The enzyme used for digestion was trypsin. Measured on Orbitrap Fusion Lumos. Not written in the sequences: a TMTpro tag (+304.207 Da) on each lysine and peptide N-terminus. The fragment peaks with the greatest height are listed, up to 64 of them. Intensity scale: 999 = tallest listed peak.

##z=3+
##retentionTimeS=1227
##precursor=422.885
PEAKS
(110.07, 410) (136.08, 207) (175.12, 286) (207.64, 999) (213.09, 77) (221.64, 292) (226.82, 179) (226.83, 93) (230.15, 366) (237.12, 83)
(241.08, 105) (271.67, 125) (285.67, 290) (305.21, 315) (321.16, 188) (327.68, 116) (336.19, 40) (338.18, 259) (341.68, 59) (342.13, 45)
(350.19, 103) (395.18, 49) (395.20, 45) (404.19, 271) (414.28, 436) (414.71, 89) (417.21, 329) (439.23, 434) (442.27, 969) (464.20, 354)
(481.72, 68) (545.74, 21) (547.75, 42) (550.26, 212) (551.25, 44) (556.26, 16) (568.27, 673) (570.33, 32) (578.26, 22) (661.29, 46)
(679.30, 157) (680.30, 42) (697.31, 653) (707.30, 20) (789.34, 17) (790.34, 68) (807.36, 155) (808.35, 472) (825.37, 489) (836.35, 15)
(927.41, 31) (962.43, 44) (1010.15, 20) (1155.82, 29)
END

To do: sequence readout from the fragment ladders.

A precursor at m/z 422.885 with charge 3+ means a neutral mass of 1265.633 Da.

In the y series, reading runs from the C-terminus and begins at water plus a proton (19.018):
y1 175.12: +156.10 = R
y2 338.18: +163.06 = Y
y3 439.23: +101.05 = T
y4 568.27: +129.04 = E
y5 697.31: +129.04 = E
y6 825.37: +128.06 = Q
Gap from the last y ion to MH+: 441.27 = H with the terminal +304.21

b-ion ladder, read starting at the N-terminus, from a single proton (1.007):
b1 442.27: +441.26 = H with the terminal +304.21
b2 570.33: +128.06 = Q

Spectrum assigned to HQEETYR (calc. 1265.633 Da).

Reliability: confident, 99%
Fragment matches:
y_1	175.12
y_2	338.18
y_3	439.23
y_4	568.27
y_5	697.31
y_6	825.37
b_1	442.27
b_1 2+	221.64
b_2	570.33
b_2 2+	285.67
b_3 2+	350.19
b_4 2+	414.71
y_2-NH3	321.16
y_4-H2O	550.26
y_4-NH3	551.25
y_5-H2O	679.30
y_6-H2O	807.36
y_6-NH3	808.35
y_6-H2O 2+	404.19
b_3-NH3 2+	341.68
a_1	414.28
p-NH3 3+	417.21
immonium H	110.07
immonium Y	136.08
tag ion	305.21